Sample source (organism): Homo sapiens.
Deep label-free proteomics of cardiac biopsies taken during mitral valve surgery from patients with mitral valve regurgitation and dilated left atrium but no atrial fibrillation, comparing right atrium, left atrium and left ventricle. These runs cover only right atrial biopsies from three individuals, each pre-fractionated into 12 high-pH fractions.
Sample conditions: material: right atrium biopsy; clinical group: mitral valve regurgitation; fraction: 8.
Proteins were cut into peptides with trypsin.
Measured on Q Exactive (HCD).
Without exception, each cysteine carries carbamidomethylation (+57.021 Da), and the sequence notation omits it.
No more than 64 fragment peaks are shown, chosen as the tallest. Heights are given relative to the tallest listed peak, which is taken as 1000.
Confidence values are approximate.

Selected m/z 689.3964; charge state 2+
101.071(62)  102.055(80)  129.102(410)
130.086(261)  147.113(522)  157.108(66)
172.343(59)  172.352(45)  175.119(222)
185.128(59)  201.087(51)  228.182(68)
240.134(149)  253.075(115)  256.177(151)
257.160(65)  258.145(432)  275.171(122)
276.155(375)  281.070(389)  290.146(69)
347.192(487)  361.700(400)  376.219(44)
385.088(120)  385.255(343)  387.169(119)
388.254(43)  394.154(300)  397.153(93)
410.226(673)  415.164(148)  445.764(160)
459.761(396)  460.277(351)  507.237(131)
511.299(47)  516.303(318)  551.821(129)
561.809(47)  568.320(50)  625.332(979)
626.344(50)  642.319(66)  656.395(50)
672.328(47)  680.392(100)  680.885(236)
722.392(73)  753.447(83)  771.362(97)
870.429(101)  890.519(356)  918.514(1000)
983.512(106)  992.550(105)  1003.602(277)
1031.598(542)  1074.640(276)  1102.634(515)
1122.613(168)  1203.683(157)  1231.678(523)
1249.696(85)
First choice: RVPSAGGPPVLAEK (confident)
Elemental formula: C61H104N18O18; Precursor error: +0.5 ppm; From protein: Striated muscle preferentially expressed protein kinase (SPEG, Q15772); Taxon: Homo sapiens; Precursor neutral mass: 1376.778 Da; Stretches of unproven order: R1-V2, P3-A5
Peak annotations: imm E at 102.055, y1-H2O at 129.102, y1-NH3 at 130.086, y1 at 147.113, internal LA at 185.128, internal AE at 201.087, a2 at 228.182, b2 at 256.177, y2-H2O at 258.145, y2 at 276.155, y3 at 347.192, b8 2+ at 361.700, b9 2+ at 410.226, b10 2+ at 459.761, y4 at 460.277, b5 at 511.299, b11 2+ at 516.303, b12 2+ at 551.821, y12 2+ at 561.809, b6 at 568.320, y6 at 656.395, precursor-H2O 2+ at 680.392, precursor-NH3 2+ at 680.885, b8 at 722.392, y7 at 753.447, a10 at 890.519, b10 at 918.514, a11 at 1003.602, b11 at 1031.598, a12 at 1074.640, b12 at 1102.634, y12 at 1122.613, a13 at 1203.683, b13 at 1231.678